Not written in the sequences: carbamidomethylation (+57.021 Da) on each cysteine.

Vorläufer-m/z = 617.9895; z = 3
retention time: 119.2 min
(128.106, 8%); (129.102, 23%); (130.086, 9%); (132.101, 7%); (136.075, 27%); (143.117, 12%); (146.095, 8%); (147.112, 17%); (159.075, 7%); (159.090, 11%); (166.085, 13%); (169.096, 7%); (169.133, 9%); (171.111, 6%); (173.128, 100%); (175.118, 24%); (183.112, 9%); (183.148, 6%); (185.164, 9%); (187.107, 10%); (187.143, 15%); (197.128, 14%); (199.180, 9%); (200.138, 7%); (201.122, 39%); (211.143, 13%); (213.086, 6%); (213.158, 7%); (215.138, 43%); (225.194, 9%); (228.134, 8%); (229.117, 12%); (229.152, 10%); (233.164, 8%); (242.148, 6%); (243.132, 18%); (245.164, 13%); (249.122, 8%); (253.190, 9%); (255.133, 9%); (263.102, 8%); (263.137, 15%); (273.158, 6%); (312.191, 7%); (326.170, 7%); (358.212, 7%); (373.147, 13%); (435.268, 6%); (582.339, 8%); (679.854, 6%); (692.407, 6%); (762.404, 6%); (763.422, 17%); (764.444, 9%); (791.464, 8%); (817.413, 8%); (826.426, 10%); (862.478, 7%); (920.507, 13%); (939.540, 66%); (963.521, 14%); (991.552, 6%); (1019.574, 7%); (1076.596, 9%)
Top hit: SIEFNANHPFLFFIR [85%]
Modified residues: none; Chemical formula: C90H126N22O21; Calculated monoisotopic mass: 1850.9468 Da; Error: -0.1 ppm; Intensity explained: 34%; Bonds covered: 6 of 14; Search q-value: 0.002; Observed mass: 1850.947 Da
Fragment assignments:
(128.106, 8%) ?; (129.102, 23%) ?; (130.086, 9%) ?; (132.101, 7%) ?; (136.075, 27%) ?; (143.117, 12%) ?; (146.095, 8%) ?; (147.112, 17%) ?; (159.075, 7%) ?; (159.090, 11%) ?; (166.085, 13%) ?; (169.096, 7%) ?; (169.133, 9%) ?; (171.111, 6%) ?; (173.128, 100%) a2; (175.118, 24%) y1; (183.112, 9%) b2-18; (183.148, 6%) ?; (185.164, 9%) ?; (187.107, 10%) ?; (187.143, 15%) ?; (197.128, 14%) ?; (199.180, 9%) ?; (200.138, 7%) ?; (201.122, 39%) b2; (211.143, 13%) ?; (213.086, 6%) ?; (213.158, 7%) ?; (215.138, 43%) ?; (225.194, 9%) ?; (228.134, 8%) ?; (229.117, 12%) ?; (229.152, 10%) ?; (233.164, 8%) ?; (242.148, 6%) ?; (243.132, 18%) ?; (245.164, 13%) ?; (249.122, 8%) ?; (253.190, 9%) ?; (255.133, 9%) ?; (263.102, 8%) ?; (263.137, 15%) ?; (273.158, 6%) ?; (312.191, 7%) ?; (326.170, 7%) ?; (358.212, 7%) internal PFL; (373.147, 13%) ?; (435.268, 6%) y3; (582.339, 8%) y4; (679.854, 6%) y11-17^2; (692.407, 6%) ?; (762.404, 6%) ?; (763.422, 17%) ?; (764.444, 9%) ?; (791.464, 8%) ?; (817.413, 8%) y13-18^2; (826.426, 10%) y13^2; (862.478, 7%) ?; (920.507, 13%) ?; (939.540, 66%) y7; (963.521, 14%) ?; (991.552, 6%) ?; (1019.574, 7%) ?; (1076.596, 9%) y8

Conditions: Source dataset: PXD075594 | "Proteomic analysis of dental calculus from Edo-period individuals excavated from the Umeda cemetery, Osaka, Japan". The sample originates from Homo sapiens. The sample: material: dental calculus (archaeological). The enzyme used for digestion was trypsin. Acquired on Q Exactive Plus with HCD.